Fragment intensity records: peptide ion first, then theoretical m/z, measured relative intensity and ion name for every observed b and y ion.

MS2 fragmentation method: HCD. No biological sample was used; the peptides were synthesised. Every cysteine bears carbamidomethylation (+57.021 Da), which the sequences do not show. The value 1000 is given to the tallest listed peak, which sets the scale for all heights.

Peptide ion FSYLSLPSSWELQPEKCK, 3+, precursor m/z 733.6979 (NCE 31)
Mz 147.113 Int 35 y1
Mz 235.108 Int 195 b2
Mz 307.143 Int 109 y2
Mz 331.171 Int 14 y5²⁺
Mz 398.171 Int 139 b3
Mz 435.238 Int 61 y3
Mz 511.255 Int 25 b4
Mz 564.281 Int 20 y4
Mz 598.287 Int 19 b5
Mz 609.303 Int 18 y9²⁺
Mz 652.819 Int 43 y10²⁺
Mz 661.334 Int 403 y5
Mz 696.335 Int 53 y11²⁺
Mz 711.371 Int 7 b6
Mz 744.861 Int 1000 y12²⁺
Mz 789.392 Int 51 y6
Mz 801.403 Int 165 y13²⁺
Mz 844.919 Int 322 y14²⁺
Mz 901.461 Int 157 y15²⁺
Mz 902.476 Int 157 y7
Mz 982.993 Int 79 y16²⁺
Mz 1026.509 Int 42 y17²⁺
Mz 1031.519 Int 63 y8
Mz 1217.598 Int 41 y9
Mz 1304.630 Int 31 y10
Mz 1391.662 Int 40 y11
Mz 1488.715 Int 166 y12
Mz 1601.799 Int 8 y13
Mz 1688.831 Int 14 y14

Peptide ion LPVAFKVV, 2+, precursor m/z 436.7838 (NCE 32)
Mz 118.086 Int 169 y1
Mz 211.144 Int 301 b2
Mz 217.155 Int 150 y2
Mz 310.213 Int 63 b3
Mz 331.715 Int 12 y6²⁺
Mz 345.250 Int 226 y3
Mz 378.244 Int 13 b7²⁺
Mz 380.242 Int 1000 y7²⁺
Mz 381.250 Int 85 b4
Mz 492.318 Int 138 y4
Mz 528.318 Int 59 b5
Mz 563.355 Int 511 y5
Mz 656.413 Int 51 b6
Mz 662.424 Int 311 y6
Mz 755.481 Int 30 b7
Mz 759.476 Int 263 y7

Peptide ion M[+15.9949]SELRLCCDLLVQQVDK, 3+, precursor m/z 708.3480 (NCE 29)
Mz 147.113 Int 130 y1
Mz 235.075 Int 214 b2
Mz 262.140 Int 250 y2
Mz 309.166 Int 23 y5²⁺
Mz 358.701 Int 63 y6²⁺
Mz 361.208 Int 134 y3
Mz 364.117 Int 123 b3
Mz 415.243 Int 28 y7²⁺
Mz 453.712 Int 27 b7²⁺
Mz 477.201 Int 25 b4
Mz 489.267 Int 189 y4
Mz 533.728 Int 38 b8²⁺
Mz 591.241 Int 744 b9²⁺
Mz 617.325 Int 474 y5
Mz 633.302 Int 54 b5
Mz 647.783 Int 211 b10²⁺
Mz 704.325 Int 57 b11²⁺
Mz 716.394 Int 1000 y6
Mz 746.387 Int 78 b6
Mz 753.859 Int 15 b12²⁺
Mz 823.921 Int 72 y13²⁺
Mz 829.478 Int 702 y7
Mz 880.463 Int 231 y14²⁺
Mz 906.417 Int 120 b7
Mz 931.452 Int 33 b15²⁺
Mz 942.562 Int 174 y8
Mz 944.985 Int 216 y15²⁺
Mz 988.501 Int 208 y16²⁺
Mz 1057.589 Int 116 y9
Mz 1181.475 Int 240 b9
Mz 1217.620 Int 68 y10
Mz 1294.559 Int 153 b10
Mz 1407.643 Int 44 b11
Mz 1506.711 Int 21 b12

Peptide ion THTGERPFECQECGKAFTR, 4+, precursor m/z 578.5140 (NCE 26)
Mz 175.119 Int 14 y1
Mz 239.114 Int 393 b2
Mz 340.162 Int 46 b3
Mz 420.213 Int 45 y7²⁺
Mz 423.235 Int 17 y3
Mz 494.272 Int 78 y4
Mz 622.367 Int 13 y5
Mz 628.779 Int 30 y10²⁺
Mz 657.965 Int 213 y16³⁺
Mz 672.294 Int 18 b11²⁺
Mz 679.389 Int 29 y6
Mz 691.647 Int 1000 y17³⁺
Mz 736.815 Int 16 b12²⁺
Mz 737.334 Int 40 y18³⁺
Mz 815.361 Int 22 y13²⁺
Mz 839.419 Int 16 y7

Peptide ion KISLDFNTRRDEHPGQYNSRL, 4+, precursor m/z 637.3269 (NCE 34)
Mz 132.102 Int 71 y1
Mz 242.186 Int 37 b2
Mz 288.203 Int 16 y2
Mz 375.235 Int 12 y3
Mz 467.741 Int 157 y8²⁺
Mz 489.278 Int 35 y4
Mz 536.270 Int 17 y9²⁺
Mz 557.329 Int 24 b5
Mz 600.791 Int 11 y10²⁺
Mz 632.322 Int 12 b16³⁺
Mz 652.341 Int 69 y5
Mz 658.305 Int 35 y11²⁺
Mz 663.993 Int 233 y16³⁺
Mz 673.862 Int 24 b11²⁺
Mz 702.335 Int 58 y17³⁺
Mz 736.355 Int 17 y12²⁺
Mz 738.384 Int 26 b12²⁺
Mz 740.030 Int 33 y18³⁺
Mz 769.040 Int 1000 y19³⁺
Mz 780.400 Int 53 y6
Mz 806.735 Int 448 y20³⁺
Mz 806.913 Int 56 b13²⁺
Mz 837.421 Int 90 y7
Mz 934.474 Int 140 y8
Mz 1071.533 Int 44 y9
Mz 1200.576 Int 16 y10

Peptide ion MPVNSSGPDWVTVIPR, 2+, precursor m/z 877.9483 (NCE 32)
Mz 175.119 Int 198 y1
Mz 229.101 Int 285 b2
Mz 272.172 Int 756 y2
Mz 328.169 Int 843 b3
Mz 385.256 Int 364 y3
Mz 442.212 Int 219 b4
Mz 585.372 Int 394 y5
Mz 684.440 Int 301 y6
Mz 870.520 Int 562 y7
Mz 1082.599 Int 499 y9
Mz 1139.621 Int 789 y10
Mz 1226.653 Int 761 y11
Mz 1313.685 Int 592 y12
Mz 1427.728 Int 1000 y13
Mz 1526.796 Int 354 y14

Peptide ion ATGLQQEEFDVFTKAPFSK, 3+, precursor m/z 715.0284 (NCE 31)
Mz 147.113 Int 325 y1
Mz 173.092 Int 415 b2
Mz 230.114 Int 256 b3
Mz 234.145 Int 318 y2
Mz 339.203 Int 58 y6²⁺
Mz 343.198 Int 318 b4
Mz 381.213 Int 77 y3
Mz 389.727 Int 102 y7²⁺
Mz 463.261 Int 232 y8²⁺
Mz 471.256 Int 182 b5
Mz 478.266 Int 1000 y4
Mz 512.795 Int 251 y9²⁺
Mz 549.303 Int 597 y5
Mz 570.308 Int 204 y10²⁺
Mz 599.315 Int 88 b6
Mz 643.843 Int 323 y11²⁺
Mz 677.398 Int 297 y6
Mz 708.364 Int 477 y12²⁺
Mz 772.885 Int 604 y13²⁺
Mz 778.446 Int 480 y7
Mz 836.914 Int 806 y14²⁺
Mz 900.944 Int 429 y15²⁺
Mz 925.514 Int 687 y8
Mz 957.486 Int 144 y16²⁺
Mz 985.997 Int 539 y17²⁺
Mz 1024.583 Int 188 y9
Mz 1139.609 Int 263 y10
Mz 1286.678 Int 194 y11
Mz 1415.721 Int 107 y12

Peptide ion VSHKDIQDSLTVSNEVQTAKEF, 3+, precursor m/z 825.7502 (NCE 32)
Mz 166.086 Int 541 y1
Mz 187.108 Int 149 b2
Mz 324.167 Int 244 b3
Mz 423.224 Int 792 y3
Mz 452.262 Int 261 b4
Mz 462.233 Int 348 b8²⁺
Mz 494.261 Int 446 y4
Mz 505.749 Int 540 b9²⁺
Mz 562.291 Int 504 b10²⁺
Mz 567.289 Int 313 b5
Mz 595.309 Int 775 y5
Mz 612.815 Int 705 b11²⁺
Mz 680.373 Int 433 b6
Mz 705.865 Int 208 b13²⁺
Mz 723.367 Int 514 y6
Mz 808.431 Int 394 b7
Mz 822.436 Int 470 y7
Mz 827.408 Int 346 b15²⁺
Mz 923.458 Int 452 b8
Mz 951.478 Int 155 y8
Mz 1010.490 Int 339 b9
Mz 1065.521 Int 460 y9
Mz 1123.574 Int 452 b10
Mz 1152.553 Int 1000 y10
Mz 1224.622 Int 434 b11
Mz 1251.622 Int 379 y11
Mz 1323.690 Int 186 b12
Mz 1352.669 Int 303 y12